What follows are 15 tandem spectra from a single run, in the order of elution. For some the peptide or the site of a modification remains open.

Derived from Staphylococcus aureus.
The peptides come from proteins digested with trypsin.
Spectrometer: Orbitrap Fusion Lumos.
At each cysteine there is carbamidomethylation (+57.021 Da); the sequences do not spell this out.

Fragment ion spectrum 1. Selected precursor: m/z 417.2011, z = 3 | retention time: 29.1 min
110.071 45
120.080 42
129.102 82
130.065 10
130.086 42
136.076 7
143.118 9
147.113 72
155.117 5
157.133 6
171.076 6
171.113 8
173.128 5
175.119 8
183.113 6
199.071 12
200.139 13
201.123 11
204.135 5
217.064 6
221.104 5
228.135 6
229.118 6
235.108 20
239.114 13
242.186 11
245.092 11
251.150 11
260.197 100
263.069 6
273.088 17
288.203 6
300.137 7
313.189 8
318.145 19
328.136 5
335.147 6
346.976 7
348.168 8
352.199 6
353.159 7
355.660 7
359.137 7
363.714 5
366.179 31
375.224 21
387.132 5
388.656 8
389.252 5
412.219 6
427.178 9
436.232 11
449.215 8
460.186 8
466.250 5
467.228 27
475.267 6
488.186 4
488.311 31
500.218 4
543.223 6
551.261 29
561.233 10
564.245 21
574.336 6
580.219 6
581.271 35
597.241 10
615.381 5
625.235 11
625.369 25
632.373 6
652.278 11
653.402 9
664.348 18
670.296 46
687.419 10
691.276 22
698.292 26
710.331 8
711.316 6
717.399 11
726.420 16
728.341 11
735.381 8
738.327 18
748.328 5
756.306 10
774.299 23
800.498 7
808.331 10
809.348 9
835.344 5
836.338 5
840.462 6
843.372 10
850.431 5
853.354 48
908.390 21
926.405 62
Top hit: M(ox)DFNTHLDLK
Estimated probability: 99%
Formula: C54H84N14O18S
Fragment annotation: 260.197 is y2+; 129.102 is y1-H2O+; 147.113 is y1+; 926.405 is b8-CH4SO+; 110.071 is imm. H; 130.086 is y1-NH3+; 120.080 is imm. F; 366.179 is int. HLD; 488.311 is y4+; 467.228 is int. THLD; 698.292 is b6-CH4SO+; 625.369 is y5+; 375.224 is y3+; 726.420 is y6+; 199.071 is b2-CH4SO+; 625.235 is b5+; 242.186 is y2-H2O+; 561.233 is b5-CH4SO+; 460.186 is b4-CH4SO+; 313.189 is y5++; 353.159 is int. NTH; 840.462 is y7+; 263.069 is b2+; 335.147 is int. NTH-H2O; 352.199 is int. THL; 412.219 is y7-NH3++; 363.714 is y6++

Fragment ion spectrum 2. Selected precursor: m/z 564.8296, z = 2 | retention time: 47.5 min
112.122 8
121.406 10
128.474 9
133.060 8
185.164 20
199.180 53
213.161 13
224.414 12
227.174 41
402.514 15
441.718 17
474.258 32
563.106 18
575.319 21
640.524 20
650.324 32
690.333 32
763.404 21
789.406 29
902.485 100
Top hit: LLLVDTPETK
Estimated probability: 90%
Formula: C51H89N11O17
Fragment annotation: 902.485 is y8+; 199.180 is a2+; 227.174 is b2+; 474.258 is y4+; 690.333 is y6+; 789.406 is y7+; 185.164 is int. LV-CO; 213.161 is int. LV

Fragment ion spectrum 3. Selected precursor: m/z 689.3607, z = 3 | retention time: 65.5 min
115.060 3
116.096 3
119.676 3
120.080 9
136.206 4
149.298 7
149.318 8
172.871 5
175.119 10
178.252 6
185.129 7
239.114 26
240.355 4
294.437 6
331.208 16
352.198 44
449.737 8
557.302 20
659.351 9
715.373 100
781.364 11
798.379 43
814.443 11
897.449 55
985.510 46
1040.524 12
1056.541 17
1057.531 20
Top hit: THIPDSFVIAGNVGTPEGVR
Estimated probability: 99%
Formula: C91H144N26O29
Fragment annotation: 715.373 is y7+; 897.449 is b8+; 985.510 is y10+; 352.198 is b3+; 798.379 is b7+; 239.114 is b2+; 557.302 is y5+; 1056.541 is y11+; 331.208 is y3+; 814.443 is y8+; 175.119 is y1+; 120.080 is imm. F; 185.129 is int. IA

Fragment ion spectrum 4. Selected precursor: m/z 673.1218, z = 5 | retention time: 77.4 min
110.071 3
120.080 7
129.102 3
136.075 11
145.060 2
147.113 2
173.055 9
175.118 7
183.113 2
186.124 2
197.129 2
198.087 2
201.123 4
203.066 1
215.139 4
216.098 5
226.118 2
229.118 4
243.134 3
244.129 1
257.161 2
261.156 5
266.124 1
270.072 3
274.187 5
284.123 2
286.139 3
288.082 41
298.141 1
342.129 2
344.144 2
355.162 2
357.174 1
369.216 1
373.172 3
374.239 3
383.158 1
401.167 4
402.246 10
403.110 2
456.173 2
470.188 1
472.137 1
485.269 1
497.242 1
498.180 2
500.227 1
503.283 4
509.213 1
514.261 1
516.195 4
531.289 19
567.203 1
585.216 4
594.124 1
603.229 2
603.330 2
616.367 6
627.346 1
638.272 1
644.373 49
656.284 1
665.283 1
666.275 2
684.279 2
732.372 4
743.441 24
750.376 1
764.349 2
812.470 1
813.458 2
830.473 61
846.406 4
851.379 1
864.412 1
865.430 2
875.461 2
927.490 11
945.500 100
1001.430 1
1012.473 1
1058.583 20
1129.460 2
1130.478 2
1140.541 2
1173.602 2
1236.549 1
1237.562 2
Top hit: ELLHQENFENVGFEGHHVSYDTYLELNK
Estimated probability: 90%
Formula: C151H217N39O49
Fragment annotation: 136.075 is imm. Y; 120.080 is imm. F; 616.367 is y5+; 261.156 is y2+; 846.406 is b7-H2O+; 503.283 is y4+; 215.139 is a2+; 732.372 is b6-H2O+; 243.134 is b2+; 129.102 is y1-H2O+; 110.071 is imm. H; 374.239 is y3+; 1237.562 is b10-NH3+; 1140.541 is b9+; 603.330 is b5-H2O+; 147.113 is y1+; 864.412 is b7+; 1236.549 is b10-H2O+; 485.269 is y4-H2O+; 750.376 is b6+; 497.242 is b8-H2O++; 244.129 is y2-NH3+
Probably mixed in: DGDLDSVIEQVR, 2+, precursor 673.33. Ions: 173.055 is b2+; 175.118 is y1+; 274.187 is y2+; 288.082 is b3+; 401.167 is b4+; 402.246 is y3+; 516.195 is b5+; 531.289 is y4+; 603.229 is b6+; 644.373 is y5+; 743.441 is y6+; 830.473 is y7+; 945.500 is y8+; 1058.583 is y9+

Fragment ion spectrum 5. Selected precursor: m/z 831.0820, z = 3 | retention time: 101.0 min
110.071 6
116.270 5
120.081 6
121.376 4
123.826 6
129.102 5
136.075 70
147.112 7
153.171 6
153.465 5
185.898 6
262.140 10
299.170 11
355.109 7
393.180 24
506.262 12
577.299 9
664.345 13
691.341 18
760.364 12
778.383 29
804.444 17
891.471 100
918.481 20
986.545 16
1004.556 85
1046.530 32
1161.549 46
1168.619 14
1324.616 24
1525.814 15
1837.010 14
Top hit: EIVHNAGGLLYYDGANLNAIMDK
Estimated probability: 99%
Formula: C110H171N29O35S
Source protein: Probable glycine dehydrogenase (decarboxylating) subunit 2 (gcvPB, P64219)
Taxon: Staphylococcus aureus
Fragment annotation: 891.471 is b9+; 1004.556 is b10+; 136.075 is imm. Y; 1161.549 is y11+; 1046.530 is y10+; 778.383 is b8+; 393.180 is y3+; 1324.616 is y12+; 918.481 is y8+; 691.341 is y6+; 804.444 is y7+; 986.545 is b10-H2O+; 664.345 is b6+; 760.364 is b8-H2O+; 506.262 is y4+; 299.170 is int. ANL; 262.140 is y2+; 577.299 is y5+; 147.112 is y1+; 110.071 is imm. H; 129.102 is y1-H2O+

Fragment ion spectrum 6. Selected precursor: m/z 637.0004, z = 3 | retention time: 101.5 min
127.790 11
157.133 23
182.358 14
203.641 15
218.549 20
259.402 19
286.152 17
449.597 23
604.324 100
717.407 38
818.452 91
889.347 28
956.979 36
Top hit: LASSGNYDAVITLGCVIR
Estimated probability: 60%
Fragment annotation: 604.324 is y5+; 818.452 is y7+; 717.407 is y6+; 157.133 is a2+

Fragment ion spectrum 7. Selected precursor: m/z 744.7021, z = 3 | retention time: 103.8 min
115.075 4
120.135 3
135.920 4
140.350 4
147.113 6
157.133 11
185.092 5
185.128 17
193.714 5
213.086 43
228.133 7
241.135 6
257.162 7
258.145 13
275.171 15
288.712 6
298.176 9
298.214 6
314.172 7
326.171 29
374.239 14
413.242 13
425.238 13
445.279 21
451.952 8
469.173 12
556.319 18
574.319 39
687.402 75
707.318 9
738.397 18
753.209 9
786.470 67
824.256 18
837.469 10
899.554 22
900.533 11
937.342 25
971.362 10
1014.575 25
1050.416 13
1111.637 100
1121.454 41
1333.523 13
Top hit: LAIDM(ox)M(ox)GGDNAPDIVLEAVQK
Estimated probability: 99%
Formula: C94H158N24O34S2
Source protein: Phosphate acyltransferase (plsX, P65738)
Taxon: Staphylococcus aureus
Fragment annotation: 1111.637 is y10+; 687.402 is y6+; 786.470 is y7+; 213.086 is int. PD; 1121.454 is b11+; 574.319 is y5+; 326.171 is int. PDI; 1014.575 is y9+; 899.554 is y8+; 445.279 is y4+; 556.319 is y10++; 185.128 is b2+; 275.171 is y2+; 374.239 is y3+; 1333.523 is b13+; 258.145 is y2-NH3+; 1050.416 is b10+; 425.238 is int. PDIV; 413.242 is b4+; 157.133 is a2+; 707.318 is b6+; 257.162 is y2-H2O+; 314.172 is int. LEA; 228.133 is int. VQ; 298.214 is b3+; 147.113 is y1+; 185.092 is int. PD-CO

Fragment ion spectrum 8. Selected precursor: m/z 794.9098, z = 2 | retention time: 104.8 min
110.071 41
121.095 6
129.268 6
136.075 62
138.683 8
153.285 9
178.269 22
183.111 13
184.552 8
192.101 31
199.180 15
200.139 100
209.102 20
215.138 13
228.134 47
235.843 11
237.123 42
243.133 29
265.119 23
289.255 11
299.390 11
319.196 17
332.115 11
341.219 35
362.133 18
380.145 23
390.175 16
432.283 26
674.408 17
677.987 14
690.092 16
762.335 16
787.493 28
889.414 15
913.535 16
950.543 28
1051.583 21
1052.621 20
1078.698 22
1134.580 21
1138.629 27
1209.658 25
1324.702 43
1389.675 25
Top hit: YTDASTYIELLATK
Estimated probability: 99%
Formula: C72H113N15O25
Source protein: Alpha-keto-acid decarboxylase (GZ130_01170, A0ABD6JCX1)
Taxon: Staphylococcus aureus
Fragment annotation: 136.075 is imm. Y; 1324.702 is y12+; 237.123 is a2+; 787.493 is y7+; 950.543 is y8+; 1138.629 is y10+; 432.283 is y4+; 1209.658 is y11+; 265.119 is b2+; 380.145 is b3+; 1051.583 is y9+; 362.133 is b3-H2O+; 319.196 is y3+; 674.408 is y6+

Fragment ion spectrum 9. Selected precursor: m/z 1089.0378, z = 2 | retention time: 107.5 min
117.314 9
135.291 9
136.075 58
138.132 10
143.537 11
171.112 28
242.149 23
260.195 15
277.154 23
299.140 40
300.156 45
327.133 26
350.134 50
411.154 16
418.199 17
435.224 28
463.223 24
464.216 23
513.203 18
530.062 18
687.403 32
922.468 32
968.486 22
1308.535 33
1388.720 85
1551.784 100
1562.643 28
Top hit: IGEYYYGSDDTLIEQAVIK
Estimated probability: 90%
Formula: C99H149N21O34
Fragment annotation: 1551.784 is y14+; 1388.720 is y13+; 136.075 is imm. Y; 350.134 is int. GEY; 300.156 is b3+; 299.140 is int. YY-CO; 687.403 is y6+; 171.112 is b2+; 435.224 is a4+; 327.133 is int. YY; 463.223 is b4+; 260.195 is y2+

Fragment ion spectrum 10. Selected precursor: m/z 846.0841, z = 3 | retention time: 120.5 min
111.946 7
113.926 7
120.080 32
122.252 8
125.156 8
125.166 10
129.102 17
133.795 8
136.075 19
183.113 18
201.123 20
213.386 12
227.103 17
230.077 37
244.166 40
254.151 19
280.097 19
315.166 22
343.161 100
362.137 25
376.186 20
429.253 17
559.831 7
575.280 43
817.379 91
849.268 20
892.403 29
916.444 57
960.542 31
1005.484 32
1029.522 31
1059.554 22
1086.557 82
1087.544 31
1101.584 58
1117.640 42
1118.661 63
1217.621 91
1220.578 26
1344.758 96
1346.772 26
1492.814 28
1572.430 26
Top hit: VTAVGEDGYLSQVMGLVNQAQNDK
Estimated probability: 90%
Formula: C107H174N30O39S
Fragment annotation: 343.161 is y6-H2O++; 817.379 is y7+; 1086.557 is y10+; 916.444 is y8+; 575.280 is y5+; 244.166 is a3+; 230.077 is int. ND; 1005.484 is b10+; 1029.522 is y9+; 892.403 is b9+; 1220.578 is b12+; 315.166 is int. SQV; 376.186 is y3+; 201.123 is b2+; 254.151 is b3-H2O+; 136.075 is imm. Y; 183.113 is b2-H2O+; 129.102 is y1-H2O+

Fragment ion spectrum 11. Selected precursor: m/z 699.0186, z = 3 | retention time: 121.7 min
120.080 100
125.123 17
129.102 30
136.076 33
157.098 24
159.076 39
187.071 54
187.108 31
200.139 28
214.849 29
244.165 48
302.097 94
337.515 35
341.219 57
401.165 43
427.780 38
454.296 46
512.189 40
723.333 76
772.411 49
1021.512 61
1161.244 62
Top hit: DADVFIGVSVANALSQDM(ox)VK
Estimated probability: 90%
Formula: C90H147N23O32S
Fragment annotation: 120.080 is imm. F; 302.097 is b3+; 723.333 is y6+; 1021.512 is y9+; 187.071 is b2+; 401.165 is b4+; 159.076 is a2+; 187.108 is int. VS; 129.102 is y1-H2O+; 157.098 is int. GV

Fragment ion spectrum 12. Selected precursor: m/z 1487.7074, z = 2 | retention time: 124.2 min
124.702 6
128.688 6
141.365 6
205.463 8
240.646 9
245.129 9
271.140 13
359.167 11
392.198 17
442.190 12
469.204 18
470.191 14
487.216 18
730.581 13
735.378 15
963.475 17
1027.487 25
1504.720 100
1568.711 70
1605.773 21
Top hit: SENGVISNPFFLTPEESVYEAEALM(ox)GK
Estimated probability: 60%
Fragment annotation: 1504.720 is y14-CH4SO+; 1568.711 is y14+; 1027.487 is y9+; 1605.773 is y15-CH4SO+; 469.204 is b5-H2O+; 487.216 is b5+; 963.475 is y9-CH4SO+; 392.198 is int. PFF; 735.378 is y7+; 470.191 is b5-NH3+; 271.140 is int. NGV

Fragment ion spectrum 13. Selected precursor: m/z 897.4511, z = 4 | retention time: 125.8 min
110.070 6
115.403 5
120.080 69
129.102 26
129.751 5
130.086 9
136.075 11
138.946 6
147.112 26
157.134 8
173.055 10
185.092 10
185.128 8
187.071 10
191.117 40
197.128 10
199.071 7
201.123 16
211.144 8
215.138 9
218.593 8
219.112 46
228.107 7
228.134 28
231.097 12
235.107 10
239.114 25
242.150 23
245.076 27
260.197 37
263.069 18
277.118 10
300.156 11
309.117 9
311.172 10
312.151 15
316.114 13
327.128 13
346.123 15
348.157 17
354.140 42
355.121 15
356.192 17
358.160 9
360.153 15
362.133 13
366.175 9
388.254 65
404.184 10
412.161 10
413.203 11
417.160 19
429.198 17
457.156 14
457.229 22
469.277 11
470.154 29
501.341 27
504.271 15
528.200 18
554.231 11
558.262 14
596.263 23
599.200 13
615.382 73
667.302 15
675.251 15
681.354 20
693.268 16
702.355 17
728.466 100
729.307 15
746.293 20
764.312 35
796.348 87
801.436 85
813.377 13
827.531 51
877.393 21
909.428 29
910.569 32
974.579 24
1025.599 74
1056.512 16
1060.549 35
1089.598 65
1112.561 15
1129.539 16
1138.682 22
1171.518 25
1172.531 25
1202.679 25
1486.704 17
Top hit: THDIEAEIFDLAEKPLNQLDFSGTTPSIDEIK
Estimated probability: 90%
Formula: C159H248N38O56
Fragment annotation: 796.348 is b7+; 801.436 is y7+; 120.080 is imm. F; 354.140 is b3+; 260.197 is y2+; 1060.549 is y10+; 909.428 is b8+; 147.112 is y1+; 129.102 is y1-H2O+; 239.114 is b2+; 1172.531 is b10+ 13C; 1171.518 is b10+; 596.263 is b5+; 681.354 is int. PLNQLD; 356.192 is int. LNQ; 429.198 is int. DIEA; 667.302 is b6+; 504.271 is y4+; 469.277 is int. LNQL; 413.203 is int. PSID; 300.156 is int. DLA; 366.175 is int. HDI; 358.160 is int. DIE; 130.086 is y1-NH3+; 110.070 is imm. H
Probably mixed in: AFETEDAIQNGADEIDM(ox)VINIGALK, 3+, precursor 898.44. Ions: 219.112 is b2+; 348.157 is b3+; 388.254 is y4+; 501.341 is y5+; 615.382 is y6+; 693.268 is b6+; 728.466 is y7+; 764.312 is b7+; 827.531 is y8+; 877.393 is b8+; 1089.598 is y10+; 1202.679 is y11+

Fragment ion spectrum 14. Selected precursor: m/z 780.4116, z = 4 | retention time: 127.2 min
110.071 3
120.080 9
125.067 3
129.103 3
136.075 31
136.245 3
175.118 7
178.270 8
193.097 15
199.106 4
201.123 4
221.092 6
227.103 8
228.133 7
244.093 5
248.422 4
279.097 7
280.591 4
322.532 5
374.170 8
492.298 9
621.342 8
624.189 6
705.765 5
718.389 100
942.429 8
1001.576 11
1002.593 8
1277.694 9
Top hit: YDEQALLAQIRPEDLQAYGLIPEFIGR
Estimated probability: 60%
Fragment annotation: 718.389 is y6+; 136.075 is imm. Y; 193.097 is int. YG-CO; 1001.576 is y9+; 120.080 is imm. F; 492.298 is y4+; 621.342 is y5+; 227.103 is int. PE; 374.170 is int. PEF; 279.097 is b2+; 175.118 is y1+; 221.092 is int. YG; 199.106 is int. PE-CO

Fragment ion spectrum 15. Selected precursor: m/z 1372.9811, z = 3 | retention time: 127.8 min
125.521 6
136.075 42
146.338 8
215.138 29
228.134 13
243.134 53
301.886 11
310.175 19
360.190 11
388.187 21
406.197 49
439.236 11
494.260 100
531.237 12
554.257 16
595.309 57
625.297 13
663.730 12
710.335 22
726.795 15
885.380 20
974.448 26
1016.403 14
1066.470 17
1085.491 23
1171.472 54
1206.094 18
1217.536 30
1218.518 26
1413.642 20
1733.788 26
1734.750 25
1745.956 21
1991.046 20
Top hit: EIYIPLNNDAMENGDLGAINLLTNSDVDQYTDTPSYK
Estimated probability: 60%
Fragment annotation: 494.260 is y4+; 595.309 is y5+; 243.134 is b2+; 406.197 is b3+; 136.075 is imm. Y; 1217.536 is y10+; 215.138 is a2+; 974.448 is y8+; 710.335 is y6+; 388.187 is b3-H2O+; 310.175 is y2+; 1206.094 is y22-NH3++; 554.257 is int. PLNND; 228.134 is int. LN; 625.297 is int. PLNNDA